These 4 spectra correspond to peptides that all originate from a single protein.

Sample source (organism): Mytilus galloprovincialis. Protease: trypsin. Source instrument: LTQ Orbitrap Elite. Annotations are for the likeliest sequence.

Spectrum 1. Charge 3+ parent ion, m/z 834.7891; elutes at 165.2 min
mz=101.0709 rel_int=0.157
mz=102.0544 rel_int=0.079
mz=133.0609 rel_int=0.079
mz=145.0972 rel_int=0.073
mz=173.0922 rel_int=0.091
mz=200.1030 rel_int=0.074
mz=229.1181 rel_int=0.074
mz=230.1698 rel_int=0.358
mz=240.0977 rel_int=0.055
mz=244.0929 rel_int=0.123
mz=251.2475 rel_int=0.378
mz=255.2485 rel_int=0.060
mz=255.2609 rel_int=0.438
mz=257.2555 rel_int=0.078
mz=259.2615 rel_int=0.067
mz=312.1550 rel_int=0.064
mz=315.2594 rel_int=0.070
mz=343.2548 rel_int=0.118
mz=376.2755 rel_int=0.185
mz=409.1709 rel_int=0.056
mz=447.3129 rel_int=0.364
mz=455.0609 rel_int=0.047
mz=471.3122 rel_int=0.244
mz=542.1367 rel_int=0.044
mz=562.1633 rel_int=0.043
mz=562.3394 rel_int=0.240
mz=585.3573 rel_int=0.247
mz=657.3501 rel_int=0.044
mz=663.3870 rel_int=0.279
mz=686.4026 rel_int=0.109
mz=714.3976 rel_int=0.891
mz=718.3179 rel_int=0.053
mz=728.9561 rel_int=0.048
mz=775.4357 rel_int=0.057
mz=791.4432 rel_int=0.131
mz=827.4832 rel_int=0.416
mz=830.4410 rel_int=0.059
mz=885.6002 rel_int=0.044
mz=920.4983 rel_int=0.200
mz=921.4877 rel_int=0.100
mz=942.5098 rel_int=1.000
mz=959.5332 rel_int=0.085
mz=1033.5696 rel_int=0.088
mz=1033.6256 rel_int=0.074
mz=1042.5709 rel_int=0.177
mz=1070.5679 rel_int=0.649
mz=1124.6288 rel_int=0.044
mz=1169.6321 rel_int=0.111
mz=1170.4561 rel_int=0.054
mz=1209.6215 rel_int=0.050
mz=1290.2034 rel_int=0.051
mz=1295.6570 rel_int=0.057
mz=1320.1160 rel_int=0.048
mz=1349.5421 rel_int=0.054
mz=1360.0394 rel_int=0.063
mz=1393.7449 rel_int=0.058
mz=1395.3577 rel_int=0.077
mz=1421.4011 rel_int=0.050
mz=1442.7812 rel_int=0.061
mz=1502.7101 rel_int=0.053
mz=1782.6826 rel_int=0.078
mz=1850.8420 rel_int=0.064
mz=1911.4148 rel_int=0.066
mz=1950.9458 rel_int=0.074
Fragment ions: 376.2755 is y1+ +K(tmt) | 447.3129 is y2+ +A | 562.3394 is y3+ +D | 663.3870 is y4+ +T | 791.4432 is y5+ +Q | 1033.5696 is y7+ +LE | 343.2548 is b1+ +(tmt)-L | 471.3122 is b2+ +Q | 585.3573 is b3+ +N | 714.3976 is b4+ +E | 827.4832 is b5+ +L | 942.5098 is b6+ +D | 1070.5679 is b7+ +Q | 1169.6321 is b8+ +V | 315.2594 is a1+ | 686.4026 is a4+ | 1042.5709 is a7+ | 145.0972 is internal-TA-CO | 173.0922 is internal-TA | 200.1030 is internal-AQ | 229.1181 is internal-LD | 244.0929 is internal-NE | 101.0709 is imm Q | 102.0544 is imm E | 230.1698 is tag ion
Sequence: (tmt)-LQNELDQVTAQLEQTDAK(tmt)
Confidence: almost certain, 99%

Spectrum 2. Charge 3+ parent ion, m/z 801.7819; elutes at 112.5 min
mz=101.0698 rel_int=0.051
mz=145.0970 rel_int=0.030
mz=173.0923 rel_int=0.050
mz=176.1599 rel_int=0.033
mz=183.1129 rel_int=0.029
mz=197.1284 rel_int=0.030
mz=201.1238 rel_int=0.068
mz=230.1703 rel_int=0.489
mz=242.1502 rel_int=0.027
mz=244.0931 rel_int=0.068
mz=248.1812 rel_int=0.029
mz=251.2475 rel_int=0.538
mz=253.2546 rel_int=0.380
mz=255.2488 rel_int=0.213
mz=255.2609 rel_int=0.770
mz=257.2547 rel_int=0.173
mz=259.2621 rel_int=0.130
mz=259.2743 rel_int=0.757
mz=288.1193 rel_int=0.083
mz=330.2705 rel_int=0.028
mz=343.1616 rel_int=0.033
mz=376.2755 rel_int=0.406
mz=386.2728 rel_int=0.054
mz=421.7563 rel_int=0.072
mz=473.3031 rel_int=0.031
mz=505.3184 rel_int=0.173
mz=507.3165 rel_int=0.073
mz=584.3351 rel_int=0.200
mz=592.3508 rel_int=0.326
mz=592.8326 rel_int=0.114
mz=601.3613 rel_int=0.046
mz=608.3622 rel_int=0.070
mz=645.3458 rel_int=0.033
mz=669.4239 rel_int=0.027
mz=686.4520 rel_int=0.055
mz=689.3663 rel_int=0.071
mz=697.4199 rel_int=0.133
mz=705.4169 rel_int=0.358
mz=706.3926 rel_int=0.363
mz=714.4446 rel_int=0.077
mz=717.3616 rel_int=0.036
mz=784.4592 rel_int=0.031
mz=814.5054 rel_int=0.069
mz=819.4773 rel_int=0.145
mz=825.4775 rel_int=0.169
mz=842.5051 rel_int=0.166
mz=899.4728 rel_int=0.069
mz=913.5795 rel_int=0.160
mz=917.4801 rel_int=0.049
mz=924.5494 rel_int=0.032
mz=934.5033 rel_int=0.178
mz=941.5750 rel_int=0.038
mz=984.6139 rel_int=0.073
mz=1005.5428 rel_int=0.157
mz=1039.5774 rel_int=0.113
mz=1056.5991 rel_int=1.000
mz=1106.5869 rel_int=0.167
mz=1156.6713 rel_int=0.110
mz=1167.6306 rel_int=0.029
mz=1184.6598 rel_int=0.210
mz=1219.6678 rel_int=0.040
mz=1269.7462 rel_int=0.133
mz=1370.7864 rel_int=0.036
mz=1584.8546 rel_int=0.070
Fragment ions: 376.2755 is y1+ +K(tmt) | 505.3184 is y2+ +E | 592.3508 is y3+ +S | 706.3926 is y4+ +N | 819.4773 is y5+ +L | 934.5033 is y6+ +D | 1005.5428 is y7+ +A | 1106.5869 is y8+ +T | 1219.6678 is y9+ +L | 386.2728 is b1+ +(tmt)-R | 473.3031 is b2+ +S | 601.3613 is b3+ +Q | 714.4446 is b4+ +L | 842.5051 is b5+ +Q | 421.7563 is b5++ | 941.5750 is b6+ +V | 1056.5991 is b7+ +D | 1184.6598 is b8+ +Q | 592.8326 is b8++ | 1584.8546 is b12+ | 689.3663 is y4-NH3+ | 917.4801 is y6-NH3+ | 584.3351 is b3-NH3+ | 697.4199 is b4-NH3+ | 825.4775 is b5-NH3+ | 924.5494 is b6-NH3+ | 1039.5774 is b7-NH3+ | 1167.6306 is b8-NH3+ | 686.4520 is a4+ | 814.5054 is a5+ | 913.5795 is a6+ | 145.0970 is internal-TA-CO | 173.0923 is internal-TA | 242.1502 is internal-QL | 244.0931 is internal-DQ | 288.1193 is internal-TAD | 343.1616 is internal-QVD | 101.0698 is imm Q | 230.1703 is tag ion
Sequence: (tmt)-RSQLQVDQLTADLNSEK(tmt)
Confidence: almost certain, 99%

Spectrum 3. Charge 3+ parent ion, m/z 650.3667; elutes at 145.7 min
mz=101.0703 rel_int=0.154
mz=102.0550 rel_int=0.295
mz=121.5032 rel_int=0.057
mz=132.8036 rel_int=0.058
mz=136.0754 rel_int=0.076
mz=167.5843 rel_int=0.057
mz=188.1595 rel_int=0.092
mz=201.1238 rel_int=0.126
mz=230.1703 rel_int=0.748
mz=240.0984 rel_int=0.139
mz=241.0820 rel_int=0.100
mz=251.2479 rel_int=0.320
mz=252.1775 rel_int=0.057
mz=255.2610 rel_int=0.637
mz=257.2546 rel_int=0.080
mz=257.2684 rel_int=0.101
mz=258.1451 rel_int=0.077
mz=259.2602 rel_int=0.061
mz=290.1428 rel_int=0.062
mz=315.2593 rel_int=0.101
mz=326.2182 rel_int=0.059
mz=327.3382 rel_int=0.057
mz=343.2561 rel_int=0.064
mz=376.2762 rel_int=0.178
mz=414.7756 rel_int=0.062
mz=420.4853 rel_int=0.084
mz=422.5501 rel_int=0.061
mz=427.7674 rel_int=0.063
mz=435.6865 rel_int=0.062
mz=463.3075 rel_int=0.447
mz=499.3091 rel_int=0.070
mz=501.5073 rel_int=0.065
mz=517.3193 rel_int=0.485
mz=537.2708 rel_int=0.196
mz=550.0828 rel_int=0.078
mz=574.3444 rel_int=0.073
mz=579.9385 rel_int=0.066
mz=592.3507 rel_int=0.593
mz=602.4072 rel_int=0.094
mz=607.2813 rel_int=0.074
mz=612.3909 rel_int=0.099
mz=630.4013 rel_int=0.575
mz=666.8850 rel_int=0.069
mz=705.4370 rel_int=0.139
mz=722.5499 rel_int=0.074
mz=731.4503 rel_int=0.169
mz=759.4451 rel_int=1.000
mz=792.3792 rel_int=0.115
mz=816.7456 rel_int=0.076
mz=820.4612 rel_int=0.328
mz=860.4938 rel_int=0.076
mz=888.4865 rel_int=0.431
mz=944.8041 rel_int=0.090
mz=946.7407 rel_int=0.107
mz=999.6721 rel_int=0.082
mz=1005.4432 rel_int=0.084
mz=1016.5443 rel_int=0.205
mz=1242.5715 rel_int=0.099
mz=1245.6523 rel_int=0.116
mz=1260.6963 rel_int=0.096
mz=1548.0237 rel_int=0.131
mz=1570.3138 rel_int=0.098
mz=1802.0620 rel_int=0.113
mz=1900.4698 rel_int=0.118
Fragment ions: 376.2762 is y1+ +K(tmt) | 463.3075 is y2+ +S | 592.3507 is y3+ +E | 705.4370 is y4+ +I | 820.4612 is y5+ +D | 343.2561 is b1+ +(tmt)-I | 517.3193 is b3+ +SS | 630.4013 is b4+ +L | 759.4451 is b5+ +E | 888.4865 is b6+ +E | 1016.5443 is b7+ +Q | 574.3444 is y3-H2O+ | 499.3091 is b3-H2O+ | 612.3909 is b4-H2O+ | 315.2593 is a1+ | 602.4072 is a4+ | 731.4503 is a5+ | 860.4938 is a6+ | 201.1238 is internal-SL | 101.0703 is imm Q | 102.0550 is imm E | 230.1703 is tag ion
Sequence: (tmt)-ISSLEEQLDIESK(tmt)
Confidence: almost certain, 99%

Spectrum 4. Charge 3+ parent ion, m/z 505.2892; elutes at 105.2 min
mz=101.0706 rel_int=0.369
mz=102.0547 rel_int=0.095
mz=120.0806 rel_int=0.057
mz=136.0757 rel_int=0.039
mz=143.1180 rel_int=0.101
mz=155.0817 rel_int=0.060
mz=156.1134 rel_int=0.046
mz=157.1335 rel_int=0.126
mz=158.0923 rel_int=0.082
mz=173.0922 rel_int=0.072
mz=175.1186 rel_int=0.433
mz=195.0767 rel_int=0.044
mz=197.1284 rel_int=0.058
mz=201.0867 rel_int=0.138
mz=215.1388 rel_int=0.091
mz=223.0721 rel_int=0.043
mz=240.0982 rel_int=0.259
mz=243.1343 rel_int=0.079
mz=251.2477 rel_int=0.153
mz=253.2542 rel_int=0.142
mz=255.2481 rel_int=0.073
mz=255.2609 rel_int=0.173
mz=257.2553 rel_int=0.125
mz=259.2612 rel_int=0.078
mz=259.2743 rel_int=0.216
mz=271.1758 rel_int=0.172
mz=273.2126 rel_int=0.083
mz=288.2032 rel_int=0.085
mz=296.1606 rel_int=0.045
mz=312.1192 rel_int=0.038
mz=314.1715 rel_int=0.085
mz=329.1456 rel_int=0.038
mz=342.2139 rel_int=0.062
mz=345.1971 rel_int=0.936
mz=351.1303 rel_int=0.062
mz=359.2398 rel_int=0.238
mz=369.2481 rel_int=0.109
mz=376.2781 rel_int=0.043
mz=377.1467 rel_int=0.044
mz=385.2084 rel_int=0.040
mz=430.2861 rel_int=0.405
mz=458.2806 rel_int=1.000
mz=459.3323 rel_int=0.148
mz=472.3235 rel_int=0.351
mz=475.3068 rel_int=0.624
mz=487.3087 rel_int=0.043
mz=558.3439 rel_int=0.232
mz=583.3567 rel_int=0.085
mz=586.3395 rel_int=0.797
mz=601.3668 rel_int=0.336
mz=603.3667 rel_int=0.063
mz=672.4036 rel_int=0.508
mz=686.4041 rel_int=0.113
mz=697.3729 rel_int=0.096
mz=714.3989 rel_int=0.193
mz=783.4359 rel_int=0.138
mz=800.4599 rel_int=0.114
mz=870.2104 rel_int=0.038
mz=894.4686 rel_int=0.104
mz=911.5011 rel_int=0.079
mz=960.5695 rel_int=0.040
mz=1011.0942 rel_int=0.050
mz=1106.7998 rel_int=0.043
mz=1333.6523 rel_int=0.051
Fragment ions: 175.1186 is y1+ +R | 288.2032 is y2+ +I | 359.2398 is y3+ +A | 472.3235 is y4+ +L | 601.3668 is y5+ +E | 672.4036 is y6+ +A | 800.4599 is y7+ +Q | 345.1971 is b1+ +(tmt)-D | 458.2806 is b2+ +L | 586.3395 is b3+ +Q | 714.3989 is b4+ +Q | 158.0923 is y1-NH3+ | 271.1758 is y2-NH3+ | 342.2139 is y3-NH3+ | 583.3567 is y5-H2O+ | 783.4359 is y7-NH3+ | 911.5011 is y8-NH3+ | 697.3729 is b4-NH3+ | 430.2861 is a2+ | 558.3439 is a3+ | 686.4041 is a4+ | 173.0922 is internal-AE-CO | 201.0867 is internal-AE | 215.1388 is internal-EL-CO | 243.1343 is internal-EL | 296.1606 is internal-AEL-H2O | 314.1715 is internal-AEL | 329.1456 is internal-QAE | 385.2084 is internal-AELA | 101.0706 is imm Q | 102.0547 is imm E
Sequence: (tmt)-DLQQQAELAIR
Confidence: almost certain, 99%

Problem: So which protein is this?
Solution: Myosin heavy chain (MGAL_10B062845, A0A8B6EPW8).

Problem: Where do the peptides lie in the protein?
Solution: LQNELDQVTAQLEQTDAK (810-827), DLQQQAELAIR (1153-1163), RSQLQVDQLTADLNSEK (1286-1302), ISSLEEQLDIESK (1348-1360).

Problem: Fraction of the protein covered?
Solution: Out of 1489 residues, 59; that is 4%.